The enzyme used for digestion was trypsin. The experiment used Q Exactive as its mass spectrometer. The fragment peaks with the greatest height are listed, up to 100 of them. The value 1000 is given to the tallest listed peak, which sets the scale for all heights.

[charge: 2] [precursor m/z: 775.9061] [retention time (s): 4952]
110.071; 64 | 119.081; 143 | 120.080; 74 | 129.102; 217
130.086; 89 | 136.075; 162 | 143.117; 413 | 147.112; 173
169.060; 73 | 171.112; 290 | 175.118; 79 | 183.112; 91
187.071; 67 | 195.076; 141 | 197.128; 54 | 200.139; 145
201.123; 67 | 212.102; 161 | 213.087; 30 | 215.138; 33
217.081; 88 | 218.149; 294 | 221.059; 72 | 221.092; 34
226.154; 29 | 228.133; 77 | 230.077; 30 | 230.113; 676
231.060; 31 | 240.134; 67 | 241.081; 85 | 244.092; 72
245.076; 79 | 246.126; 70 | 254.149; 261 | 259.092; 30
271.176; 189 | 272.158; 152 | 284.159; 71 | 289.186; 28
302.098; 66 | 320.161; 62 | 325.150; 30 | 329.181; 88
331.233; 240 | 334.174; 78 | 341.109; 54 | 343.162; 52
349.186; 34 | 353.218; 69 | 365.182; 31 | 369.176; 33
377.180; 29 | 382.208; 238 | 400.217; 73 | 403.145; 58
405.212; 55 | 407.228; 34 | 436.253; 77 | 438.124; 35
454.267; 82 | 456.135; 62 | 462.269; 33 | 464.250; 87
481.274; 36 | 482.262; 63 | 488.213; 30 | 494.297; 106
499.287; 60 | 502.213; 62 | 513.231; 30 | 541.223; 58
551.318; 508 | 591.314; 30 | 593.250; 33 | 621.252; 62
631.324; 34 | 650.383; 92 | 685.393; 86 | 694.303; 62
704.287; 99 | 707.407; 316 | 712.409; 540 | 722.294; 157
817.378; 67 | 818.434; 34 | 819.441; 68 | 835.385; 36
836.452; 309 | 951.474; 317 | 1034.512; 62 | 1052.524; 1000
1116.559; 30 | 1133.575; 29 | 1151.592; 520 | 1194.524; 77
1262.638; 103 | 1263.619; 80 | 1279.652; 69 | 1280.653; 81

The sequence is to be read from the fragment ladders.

The precursor at m/z 775.9061 with charge 2+ has a neutral mass of 1549.798 Da.

y series, C-terminal end first, starting from the mass of water plus a proton (19.018):
y1 147.112: +128.094 = K
y2 218.149: +71.037 = A
y3 331.233: +113.084 = L/I
y4 494.297: +163.064 = Y
y5 551.318: +57.021 = G
y6 650.383: +99.065 = V
y7 707.407: +57.024 = G
y8 836.452: +129.045 = E
y9 951.474: +115.022 = D
y10 1052.524: +101.050 = T
y11 1151.592: +99.068 = V
y12 1279.652: +128.060 = Q
From the last y ion up to MH+: 271.15 = residues not identified by this step

b series, read from the N-terminus, beginning at a proton (1.007):
b2 171.112: +170.105 = a gap, perhaps A + V, or G + L/I
b3 272.158: +101.046 = T
b4 400.217: +128.059 = Q
b5 499.287: +99.070 = V

Result: <170.105>TQVTDEGVGYLAK, incomplete where a mass is shown. I and L are not distinguished.

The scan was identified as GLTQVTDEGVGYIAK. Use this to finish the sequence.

170.105 Da is GL, whose residues add up to 170.106.
The whole peptide comes to 1549.799 Da, against 1549.798 measured.

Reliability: 99%
Fragment ions:
147.11 → y1
218.15 → y2
331.23 → y3
494.30 → y4
551.32 → y5
650.38 → y6
707.41 → y7
836.45 → y8
951.47 → y9
1052.52 → y10
1151.59 → y11
1279.65 → y12
171.11 → b2
272.16 → b3
400.22 → b4
499.29 → b5
129.10 → y1-H2O
130.09 → y1-NH3
200.14 → y2-H2O
201.12 → y2-NH3
818.43 → y8-H2O
1034.51 → y10-H2O
1133.58 → y11-H2O
631.32 → y12-H2O²⁺
254.15 → b3-H2O
382.21 → b4-H2O
481.27 → b5-H2O
482.26 → b5-NH3
143.12 → a2
169.06 → internal-EG-H2O
187.07 → internal-EG
197.13 → internal-LT-H2O
212.10 → internal-TQ-H2O
215.14 → internal-LT
217.08 → internal-TD
221.09 → internal-GY
228.13 → internal-QV
230.11 → internal-TQ
245.08 → internal-DE
302.10 → internal-DEG
320.16 → internal-VGY
329.18 → internal-TQV
334.17 → internal-GYI
343.16 → internal-EGVG
377.18 → internal-GVGY
403.15 → internal-TDEG
405.21 → internal-GYIA
136.08 → Imm-Y
1280.65 → y12 isotope